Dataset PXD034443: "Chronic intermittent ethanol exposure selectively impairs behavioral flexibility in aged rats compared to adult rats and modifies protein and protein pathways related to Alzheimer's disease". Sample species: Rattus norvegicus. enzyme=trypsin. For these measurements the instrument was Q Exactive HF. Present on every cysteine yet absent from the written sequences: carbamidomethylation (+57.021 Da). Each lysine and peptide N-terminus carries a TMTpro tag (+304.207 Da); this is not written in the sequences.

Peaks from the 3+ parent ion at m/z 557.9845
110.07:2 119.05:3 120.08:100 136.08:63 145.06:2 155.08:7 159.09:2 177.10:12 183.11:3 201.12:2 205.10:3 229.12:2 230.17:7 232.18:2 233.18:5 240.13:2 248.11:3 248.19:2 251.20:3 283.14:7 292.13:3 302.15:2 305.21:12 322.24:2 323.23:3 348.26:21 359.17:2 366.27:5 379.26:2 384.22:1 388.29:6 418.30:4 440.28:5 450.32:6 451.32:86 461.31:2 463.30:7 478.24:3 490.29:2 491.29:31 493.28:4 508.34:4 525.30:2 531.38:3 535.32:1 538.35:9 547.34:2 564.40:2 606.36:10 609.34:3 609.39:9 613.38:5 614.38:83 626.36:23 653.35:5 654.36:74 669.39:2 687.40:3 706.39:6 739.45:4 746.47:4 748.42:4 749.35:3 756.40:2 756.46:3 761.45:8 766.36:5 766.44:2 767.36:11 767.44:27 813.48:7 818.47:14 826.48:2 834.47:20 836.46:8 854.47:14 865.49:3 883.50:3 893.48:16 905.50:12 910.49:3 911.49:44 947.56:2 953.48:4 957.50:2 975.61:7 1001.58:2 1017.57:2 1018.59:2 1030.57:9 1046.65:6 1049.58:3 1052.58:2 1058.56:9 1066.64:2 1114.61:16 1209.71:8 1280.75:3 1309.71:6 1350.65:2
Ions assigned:
120.08: Imm-F
451.32: y(1)
614.38: y(2)
654.36: b(2)
136.08: Imm-Y
911.49: b(5)
491.29: b(1)
767.44: b(3)
626.36: a(2)
893.48: b(5)-H2O
854.47: b(4)
818.47: y(4)
305.21: tag ion
905.50: y(5)
177.10: int GF-CO
1058.56: b(6)
1030.57: a(6)
761.45: y(3)
836.46: b(4)-H2O
463.30: a(1)
739.45: a(3)
205.10: int GF
883.50: a(5)
292.13: int SGF
183.11: int LS-H2O
201.12: int LS
1018.59: y(6)
826.48: a(4)
145.06: int SG
159.09: Imm-W
Possible peptides:
* WYLSGFYK	secure, 99%
Elemental formula: C71[13C]14H120N12[15N]4O18
Monoisotopic mass: 1670.9318 Da
Error: -0.1 ppm
Explained intensity: 68%
Bonds covered: 7 of 7
Measured neutral mass: 1670.932 Da